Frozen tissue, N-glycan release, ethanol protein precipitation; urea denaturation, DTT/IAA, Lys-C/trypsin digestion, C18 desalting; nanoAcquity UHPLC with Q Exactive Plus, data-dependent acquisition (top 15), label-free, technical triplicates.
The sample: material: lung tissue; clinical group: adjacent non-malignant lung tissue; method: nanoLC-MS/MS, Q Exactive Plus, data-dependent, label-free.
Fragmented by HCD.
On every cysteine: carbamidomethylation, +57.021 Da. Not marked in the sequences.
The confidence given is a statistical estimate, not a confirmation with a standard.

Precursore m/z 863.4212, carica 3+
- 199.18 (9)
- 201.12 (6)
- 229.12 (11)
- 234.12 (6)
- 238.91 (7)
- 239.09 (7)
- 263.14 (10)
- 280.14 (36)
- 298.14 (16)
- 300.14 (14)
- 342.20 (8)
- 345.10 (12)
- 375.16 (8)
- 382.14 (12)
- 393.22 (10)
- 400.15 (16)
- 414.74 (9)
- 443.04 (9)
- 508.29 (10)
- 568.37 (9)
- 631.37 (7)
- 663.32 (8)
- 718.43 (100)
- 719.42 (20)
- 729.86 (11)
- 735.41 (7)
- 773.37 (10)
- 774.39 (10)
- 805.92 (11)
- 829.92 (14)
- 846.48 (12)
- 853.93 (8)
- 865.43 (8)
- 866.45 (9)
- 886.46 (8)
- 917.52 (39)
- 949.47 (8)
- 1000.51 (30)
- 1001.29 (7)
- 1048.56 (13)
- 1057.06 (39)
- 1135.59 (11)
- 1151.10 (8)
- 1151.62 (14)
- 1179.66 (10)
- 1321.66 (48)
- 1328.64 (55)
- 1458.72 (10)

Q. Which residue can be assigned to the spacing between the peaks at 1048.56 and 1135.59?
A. Here the gap is 87.03, a match for serine (S) with its residue mass of 87.03.

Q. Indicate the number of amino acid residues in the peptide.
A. A total of 24 residues.

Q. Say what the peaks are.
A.
ion	m/z
y4	508.29
y6	718.43
y7	846.48
y8	917.52
y9	1048.56
y10	1135.59
y12	1321.66
y13	1458.72
y13++	729.86
y14++	773.37
y15++	829.92
y16++	886.46
y18++	1000.51
y19++	1057.06
y21++	1151.10
b4	345.10
y7-H2O++	414.74
LS internal	201.12
LD internal	229.12
LDL internal	342.20

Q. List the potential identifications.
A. DGDGMLDLILSHGESMAQPLSVFR, probability 0.99

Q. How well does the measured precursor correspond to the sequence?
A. m/z calculated: 863.4210. Resulting error: +0.3 ppm.

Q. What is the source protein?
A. Cartilage acidic protein 1 (CRTAC1, Q9NQ79), residues 413 to 436.

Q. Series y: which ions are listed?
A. y4, y6, y7, y8, y9, y10, y12, y13, y14, y15, y16, y18, y19 and y21.

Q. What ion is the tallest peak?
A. m/z: 718.43 | Ion: y6 | Description: the last 6 residues (PLSVFR), charge 1+